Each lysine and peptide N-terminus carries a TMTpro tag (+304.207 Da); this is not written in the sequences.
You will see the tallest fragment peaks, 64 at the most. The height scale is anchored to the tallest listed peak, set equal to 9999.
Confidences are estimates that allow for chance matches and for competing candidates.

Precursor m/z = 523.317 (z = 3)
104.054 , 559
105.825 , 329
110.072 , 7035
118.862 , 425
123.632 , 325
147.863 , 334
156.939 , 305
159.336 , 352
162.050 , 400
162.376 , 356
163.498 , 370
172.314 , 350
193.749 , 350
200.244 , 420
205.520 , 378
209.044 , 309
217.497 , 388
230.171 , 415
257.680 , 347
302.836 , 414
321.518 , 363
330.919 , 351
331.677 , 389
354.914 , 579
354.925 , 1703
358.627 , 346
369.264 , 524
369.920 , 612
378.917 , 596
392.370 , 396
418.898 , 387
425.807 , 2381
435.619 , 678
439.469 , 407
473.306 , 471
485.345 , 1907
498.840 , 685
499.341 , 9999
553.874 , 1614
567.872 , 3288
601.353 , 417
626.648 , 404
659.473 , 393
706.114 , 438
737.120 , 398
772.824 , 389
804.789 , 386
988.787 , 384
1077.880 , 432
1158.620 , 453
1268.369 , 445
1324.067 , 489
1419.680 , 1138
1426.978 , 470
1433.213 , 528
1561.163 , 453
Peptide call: KLFHLGMN
Assignment confidence: 0.70
Measured neutral mass: 1566.929 Da
Explained peaks:
104.054 , 559 imm. M
105.825 , 329 none
110.072 , 7035 imm. H
118.862 , 425 none
123.632 , 325 none
147.863 , 334 none
156.939 , 305 none
159.336 , 352 none
162.050 , 400 none
162.376 , 356 none
163.498 , 370 none
172.314 , 350 none
193.749 , 350 none
200.244 , 420 none
205.520 , 378 none
209.044 , 309 none
217.497 , 388 none
230.171 , 415 none
257.680 , 347 none
302.836 , 414 none
321.518 , 363 none
330.919 , 351 none
331.677 , 389 none
354.914 , 579 none
354.925 , 1703 none
358.627 , 346 none
369.264 , 524 b1++
369.920 , 612 none
378.917 , 596 none
392.370 , 396 none
418.898 , 387 none
425.807 , 2381 b2++
435.619 , 678 none
439.469 , 407 none
473.306 , 471 none
485.345 , 1907 none
498.840 , 685 none
499.341 , 9999 b3++
553.874 , 1614 none
567.872 , 3288 b4++
601.353 , 417 none
626.648 , 404 none
659.473 , 393 none
706.114 , 438 none
737.120 , 398 none
772.824 , 389 none
804.789 , 386 none
988.787 , 384 none
1077.880 , 432 none
1158.620 , 453 none
1268.369 , 445 none
1324.067 , 489 none
1419.680 , 1138 none
1426.978 , 470 none
1433.213 , 528 none
1561.163 , 453 none

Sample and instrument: The sample was obtained from Mus musculus. The study examines how protein solubility (the insoluble proteome) changes in mouse white adipose tissue with aging. Soluble and insoluble tissue fractions were labeled with 18-plex TMT, pooled into one mix, and analyzed as a series of basic pH reverse phase fractions. Tissue fractions run on short SDS gels, in-gel trypsin digestion, 18-plex TMT labeling, pooling, basic pH reverse phase fractionation; nano C18 90 min gradient, Q Exactive HF data-dependent HCD MS/MS. Recorded for this sample: run type: fraction series; material: white adipose tissue; fraction: basic pH reverse phase fraction 12. Digestion was done with trypsin. Instrument: Q Exactive HF, HCD.